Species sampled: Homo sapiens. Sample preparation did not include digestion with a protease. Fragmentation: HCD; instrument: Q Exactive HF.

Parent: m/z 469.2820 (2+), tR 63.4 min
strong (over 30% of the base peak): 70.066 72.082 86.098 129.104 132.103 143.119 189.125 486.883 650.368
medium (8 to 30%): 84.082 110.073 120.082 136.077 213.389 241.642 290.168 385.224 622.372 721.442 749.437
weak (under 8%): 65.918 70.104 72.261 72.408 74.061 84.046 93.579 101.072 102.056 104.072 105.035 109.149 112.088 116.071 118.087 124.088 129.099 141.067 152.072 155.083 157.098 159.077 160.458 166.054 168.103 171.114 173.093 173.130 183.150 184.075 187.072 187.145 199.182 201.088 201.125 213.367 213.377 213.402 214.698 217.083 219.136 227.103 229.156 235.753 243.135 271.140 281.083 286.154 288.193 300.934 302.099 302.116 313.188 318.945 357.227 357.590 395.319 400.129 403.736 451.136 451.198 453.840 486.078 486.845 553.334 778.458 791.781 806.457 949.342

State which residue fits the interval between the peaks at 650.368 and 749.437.
Gap 99.069: valine (V), residue mass 99.068.

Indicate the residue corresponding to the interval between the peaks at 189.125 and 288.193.
Spacing 99.068 -> valine (V), residue mass 99.068.

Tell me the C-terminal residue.
L/I, leucine or isoleucine.

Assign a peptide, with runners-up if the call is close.
* REVPPAVGL (prob. 99%)

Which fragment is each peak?
- 132.103: y1
- 189.125: y2
- 288.193: y3
- 553.334: y6
- 286.154: b2
- 385.224: b3
- 241.642: b4++
- 290.168: b5++
- 650.368: b6
- 749.437: b7
- 806.457: b8
- 403.736: b8++
- 171.114: y2-H2O
- 357.227: a3
- 622.372: a6
- 721.442: a7
- 778.458: a8
- 129.104: VG-CO internal
- 157.098: VG internal
- 70.066: immonium P
- 72.082: immonium V
- 84.046: immonium E-H2O
- 86.098: immonium L/I
- 102.056: immonium E
- 112.088: immonium R-NH3

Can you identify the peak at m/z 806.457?
The signal at m/z 806.457 is annotated b8: the first 8 residues (REVPPAVG), charge 1+.

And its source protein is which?
Protein O-mannose kinase (POMK, Q9H5K3), residues 15 to 23.

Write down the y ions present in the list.
y1, y2, y3 and y6.

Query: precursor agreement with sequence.
The calculated value is m/z 469.2769, and the resulting error is +10.8 ppm.